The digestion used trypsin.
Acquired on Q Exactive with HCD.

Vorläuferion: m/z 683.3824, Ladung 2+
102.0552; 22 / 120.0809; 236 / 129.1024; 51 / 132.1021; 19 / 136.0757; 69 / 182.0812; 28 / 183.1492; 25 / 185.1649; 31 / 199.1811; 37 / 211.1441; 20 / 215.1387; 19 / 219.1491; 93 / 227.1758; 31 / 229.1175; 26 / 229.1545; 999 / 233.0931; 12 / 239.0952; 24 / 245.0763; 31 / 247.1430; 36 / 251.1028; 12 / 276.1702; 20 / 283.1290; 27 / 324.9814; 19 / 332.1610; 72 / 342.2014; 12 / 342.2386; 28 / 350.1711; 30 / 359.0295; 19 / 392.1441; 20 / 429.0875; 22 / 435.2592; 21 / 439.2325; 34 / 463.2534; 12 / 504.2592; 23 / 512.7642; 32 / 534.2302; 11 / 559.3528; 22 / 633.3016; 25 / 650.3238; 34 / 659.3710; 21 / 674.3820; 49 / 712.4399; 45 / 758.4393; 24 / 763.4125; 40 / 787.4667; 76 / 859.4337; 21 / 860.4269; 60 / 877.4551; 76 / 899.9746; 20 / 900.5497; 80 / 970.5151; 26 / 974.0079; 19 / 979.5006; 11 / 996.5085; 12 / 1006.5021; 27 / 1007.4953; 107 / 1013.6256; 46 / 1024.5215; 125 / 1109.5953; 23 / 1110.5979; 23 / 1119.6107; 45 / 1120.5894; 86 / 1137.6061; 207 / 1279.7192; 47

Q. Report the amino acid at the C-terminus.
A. That is leucine or isoleucine (L/I).

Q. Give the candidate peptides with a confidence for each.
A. QHLGDVLNFLPL
Assignment confidence: very strong
Lower-ranked matches: none

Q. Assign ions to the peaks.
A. [(132.1021, "y_1"), (229.1545, "y_2"), (342.2386, "y_3"), (650.3238, "b_6"), (763.4125, "b_7"), (877.4551, "b_8"), (439.2325, "b_8(2+)"), (1024.5215, "b_9"), (512.7642, "b_9(2+)"), (1137.6061, "b_10"), (211.1441, "y_2-H2O"), (534.2302, "b_5-NH3"), (633.3016, "b_6-NH3"), (860.4269, "b_8-NH3"), (1006.5021, "b_9-H2O"), (1007.4953, "b_9-NH3"), (1120.5894, "b_10-NH3"), (120.0809, "imm. F")]
Probable second peptide in the scan: YSVILLDTLLGR (2+), giving b_2 251.1028, b_3 350.1711, b_4 463.2534, y_5 559.3528, y_6 674.3820, y_7 787.4667, y_8 900.5497